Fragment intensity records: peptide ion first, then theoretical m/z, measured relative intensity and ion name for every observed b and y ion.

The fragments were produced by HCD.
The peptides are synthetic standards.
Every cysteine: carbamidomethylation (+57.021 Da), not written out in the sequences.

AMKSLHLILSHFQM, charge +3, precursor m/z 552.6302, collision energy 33
150.058	31	y1
203.085	25	b2
278.117	29	y2
331.180	3	b3
334.681	100	b6++
391.223	52	b7++
418.212	8	b4
425.185	12	y3
447.765	13	b8++
504.307	9	b9++
531.296	15	b5
547.823	8	b10++
562.244	17	y4
563.297	12	y9++
616.353	52	b11++
619.839	6	y10++
649.276	30	y5
663.355	16	y11++
668.355	84	b6
689.887	20	b12++
727.403	70	y12++
753.916	8	b13++
762.360	49	y6
781.439	19	b7
792.923	16	y13++
875.444	51	y7
894.523	12	b8
988.528	24	y8
1007.607	6	b9
1094.639	17	b10
1125.587	8	y9

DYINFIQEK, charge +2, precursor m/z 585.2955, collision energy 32
147.113	23	y1
276.155	11	y2
279.098	72	b2
392.182	9	b3
404.214	25	y3
506.225	3	b4
517.298	28	y4
653.293	4	b5
664.366	36	y5
778.409	100	y6
891.493	55	y7

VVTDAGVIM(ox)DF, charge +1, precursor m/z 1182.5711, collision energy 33
166.086	2	y1
199.144	22	b2
281.113	5	y2
300.192	9	b3
415.219	15	b4
428.149	57	y3
486.256	12	b5
541.233	21	y4
543.277	100	b6
642.346	29	b7
697.323	1	y6
755.430	2	b8
768.360	2	y7

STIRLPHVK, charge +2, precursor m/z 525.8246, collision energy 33
147.113	47	y1
189.087	6	b2
246.181	37	y2
286.182	9	b5++
334.708	12	b6++
383.240	4	y3
403.238	100	b7++
431.785	3	y7++
452.772	15	b8++
458.272	22	b4
480.293	10	y4
482.309	3	y8++
571.356	37	b5
593.377	3	y5
668.409	12	b6
749.478	3	y6
805.468	97	b7
862.562	4	y7
904.536	13	b8